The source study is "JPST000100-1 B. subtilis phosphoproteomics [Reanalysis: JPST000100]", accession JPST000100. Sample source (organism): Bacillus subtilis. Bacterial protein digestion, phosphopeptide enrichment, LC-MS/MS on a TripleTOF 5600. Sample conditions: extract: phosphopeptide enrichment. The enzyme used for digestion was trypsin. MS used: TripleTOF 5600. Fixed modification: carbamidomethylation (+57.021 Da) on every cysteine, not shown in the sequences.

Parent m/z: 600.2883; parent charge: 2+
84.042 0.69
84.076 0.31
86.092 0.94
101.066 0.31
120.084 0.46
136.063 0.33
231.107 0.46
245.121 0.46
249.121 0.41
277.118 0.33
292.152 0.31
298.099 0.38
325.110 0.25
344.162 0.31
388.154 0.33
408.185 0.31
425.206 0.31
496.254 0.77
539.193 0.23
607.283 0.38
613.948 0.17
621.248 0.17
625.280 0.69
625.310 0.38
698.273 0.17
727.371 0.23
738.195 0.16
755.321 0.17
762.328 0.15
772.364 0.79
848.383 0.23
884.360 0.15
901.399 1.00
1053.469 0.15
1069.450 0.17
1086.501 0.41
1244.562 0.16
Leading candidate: LGQEFEAYSR 99%
Calculated monoisotopic mass: 1198.5619 Da
Mass error: +0.2 ppm
Intensity explained: 38%
Protein: Aspartate ammonia-lyase (ansB, P26899)
Protein's organism: Bacillus subtilis
Matched peaks:
84.042 0.69 <none>
84.076 0.31 <none>
86.092 0.94 <none>
101.066 0.31 <none>
120.084 0.46 <F immonium>
136.063 0.33 <none>
231.107 0.46 <none>
245.121 0.46 <y2-NH3>
249.121 0.41 <none>
277.118 0.33 <none>
292.152 0.31 <none>
298.099 0.38 <none>
325.110 0.25 <none>
344.162 0.31 <none>
388.154 0.33 <none>
408.185 0.31 <y3-NH3>
425.206 0.31 <y3>
496.254 0.77 <y4>
539.193 0.23 <none>
607.283 0.38 <y5-H2O>
613.948 0.17 <none>
621.248 0.17 <none>
625.280 0.69 <none>
625.310 0.38 <none>
698.273 0.17 <none>
727.371 0.23 <none>
738.195 0.16 <none>
755.321 0.17 <y6-NH3>
762.328 0.15 <none>
772.364 0.79 <y6>
848.383 0.23 <none>
884.360 0.15 <none>
901.399 1.00 <y7>
1053.469 0.15 <none>
1069.450 0.17 <y9-NH3>
1086.501 0.41 <y9>
1244.562 0.16 <none>